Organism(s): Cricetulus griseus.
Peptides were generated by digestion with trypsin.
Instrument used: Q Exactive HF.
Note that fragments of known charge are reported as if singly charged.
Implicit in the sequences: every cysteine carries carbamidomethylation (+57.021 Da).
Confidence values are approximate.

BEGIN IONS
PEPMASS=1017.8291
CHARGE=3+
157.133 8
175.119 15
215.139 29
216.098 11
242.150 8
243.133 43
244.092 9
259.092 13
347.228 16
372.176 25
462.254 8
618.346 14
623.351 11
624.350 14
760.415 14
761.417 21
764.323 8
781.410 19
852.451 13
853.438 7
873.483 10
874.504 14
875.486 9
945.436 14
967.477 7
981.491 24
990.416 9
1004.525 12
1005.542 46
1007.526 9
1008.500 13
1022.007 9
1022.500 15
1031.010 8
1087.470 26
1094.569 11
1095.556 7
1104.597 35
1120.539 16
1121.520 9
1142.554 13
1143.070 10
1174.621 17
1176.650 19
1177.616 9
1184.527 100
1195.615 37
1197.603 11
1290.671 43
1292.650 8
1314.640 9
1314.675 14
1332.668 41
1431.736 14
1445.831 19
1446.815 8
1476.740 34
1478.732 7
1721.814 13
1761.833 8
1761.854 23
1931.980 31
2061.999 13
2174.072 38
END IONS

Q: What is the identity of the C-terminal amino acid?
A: Lysine [K].

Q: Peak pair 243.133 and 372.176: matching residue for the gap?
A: The distance between the peaks is 129.043, which fits the residue mass of glutamate (E), 129.043.

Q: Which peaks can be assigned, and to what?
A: y3 +SLK (347.228) | y4 +D (462.254) | y6 +GV (618.346) | y7 +Y (781.410) | y8 +A (852.451) | y9 +E (981.491) | y10 +L (1094.569) | y11 +T (1195.615) | y12 +H (1332.668) | y13 +V (1431.736) | y16 +TND (1761.854) | y18 +GL (1931.980) | y19^2 +E (1031.010) | y20 +L (2174.072) | b2 +IE (243.133) | b3 +E (372.176) | y11-H2O (1177.616) | y12-H2O (1314.675) | y19-H2O^2 (1022.007) | y19-NH3^2 (1022.500) | y21-H2O^2 (1142.554) | y21-NH3^2 (1143.070) | a2 (215.139) | internal SQ (216.098) | internal QL (242.150) | internal EE (259.092)

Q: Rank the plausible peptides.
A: {"IEEYSQQLEGLTNDVHTLEAYGVDSLK": "confident"}

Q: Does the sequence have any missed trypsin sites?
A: Count: 0.